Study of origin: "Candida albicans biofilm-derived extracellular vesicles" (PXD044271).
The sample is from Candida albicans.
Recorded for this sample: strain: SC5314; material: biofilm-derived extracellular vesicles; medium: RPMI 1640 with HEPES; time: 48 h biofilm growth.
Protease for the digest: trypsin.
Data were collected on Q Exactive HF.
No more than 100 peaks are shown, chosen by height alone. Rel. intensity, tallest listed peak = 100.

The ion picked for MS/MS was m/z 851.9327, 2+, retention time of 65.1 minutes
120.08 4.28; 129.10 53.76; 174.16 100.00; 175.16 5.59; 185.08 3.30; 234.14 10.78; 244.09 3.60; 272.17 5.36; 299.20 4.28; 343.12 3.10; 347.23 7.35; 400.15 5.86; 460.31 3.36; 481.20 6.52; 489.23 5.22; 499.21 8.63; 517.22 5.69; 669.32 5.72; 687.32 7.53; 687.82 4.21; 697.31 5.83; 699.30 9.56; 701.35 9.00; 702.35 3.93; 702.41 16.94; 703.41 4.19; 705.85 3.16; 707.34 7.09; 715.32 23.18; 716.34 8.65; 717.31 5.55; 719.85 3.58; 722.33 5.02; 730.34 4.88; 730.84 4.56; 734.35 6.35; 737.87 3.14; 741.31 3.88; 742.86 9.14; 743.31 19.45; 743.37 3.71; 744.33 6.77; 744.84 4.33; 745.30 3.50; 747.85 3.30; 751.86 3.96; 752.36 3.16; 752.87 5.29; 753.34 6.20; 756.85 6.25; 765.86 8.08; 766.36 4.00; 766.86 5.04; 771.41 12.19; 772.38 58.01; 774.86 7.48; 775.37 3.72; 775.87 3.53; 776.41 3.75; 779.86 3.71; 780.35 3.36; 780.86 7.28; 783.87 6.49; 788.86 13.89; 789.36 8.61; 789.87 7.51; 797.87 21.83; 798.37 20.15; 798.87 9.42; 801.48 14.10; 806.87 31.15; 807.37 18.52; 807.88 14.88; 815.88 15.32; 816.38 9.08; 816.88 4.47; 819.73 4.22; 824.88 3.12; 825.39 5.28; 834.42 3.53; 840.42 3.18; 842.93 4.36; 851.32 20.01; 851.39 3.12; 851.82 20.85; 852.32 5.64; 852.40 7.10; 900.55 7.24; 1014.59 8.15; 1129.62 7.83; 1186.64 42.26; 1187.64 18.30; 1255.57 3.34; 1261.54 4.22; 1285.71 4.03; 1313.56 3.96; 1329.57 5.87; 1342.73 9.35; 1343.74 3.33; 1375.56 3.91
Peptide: SDGTGVGDNVVNQLLSK
Conf.: very high, 99%
Mods: none
Mass error: -1.5 ppm
Matched intensity: 25%
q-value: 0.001
From protein: Vesicular-fusion protein SEC18 (SEC18, P34732)
Residues: 399-415
Species: Candida albicans
Stretches of unproven order: S1-T4, N12-Q13, S16-K17
Identified fragments: 129.10 (y1-H2O); 234.14 (y2); 343.12 (b4-H2O); 347.23 (y3); 400.15 (b5-H2O); 460.31 (y4); 489.23 (a6); 499.21 (b6-H2O); 517.22 (b6); 702.41 (y6); 703.41 (y6 isotope); 801.48 (y7); 842.93 (precursor-H2O 2+); 900.55 (y8); 1014.59 (y9); 1129.62 (y10); 1186.64 (y11); 1187.64 (y11 isotope); 1285.71 (y12); 1342.73 (y13); 1343.74 (y13 isotope)